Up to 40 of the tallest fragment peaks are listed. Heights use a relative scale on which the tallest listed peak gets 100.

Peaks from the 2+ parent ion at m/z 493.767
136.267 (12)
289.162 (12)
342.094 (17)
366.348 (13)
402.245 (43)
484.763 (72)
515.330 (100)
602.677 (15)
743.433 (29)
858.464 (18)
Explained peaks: y2 = 289.162; y3 = 402.245; y4 = 515.330; y6 = 743.433; y7 = 858.464; b3-NH3 = 342.094; p-H2O(2+) = 484.763
First choice: QDDILLNR
Probability: 0.99
Alternatives: none
PTMs: none | Formula: C41H71N13O15 | Calculated mass: 985.5193 Da | Protein: Uncharacterized protein (CPZ25_017540, A0A4P9CDN0) | Species: Eubacterium maltosivorans | Residues the ladder does not order: D3-I4, N7-R8

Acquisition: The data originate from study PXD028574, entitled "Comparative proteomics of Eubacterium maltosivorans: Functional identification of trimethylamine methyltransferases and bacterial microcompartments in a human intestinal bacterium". Biological source: Eubacterium maltosivorans. The sample: material: cells; medium: basal medium with 2.5 g/L peptone and 2.5 g/L yeast extract; time: late exponential phase. Peptides were produced with trypsin as the protease. Instrument and fragmentation method: Orbitrap Exploris 480, HCD.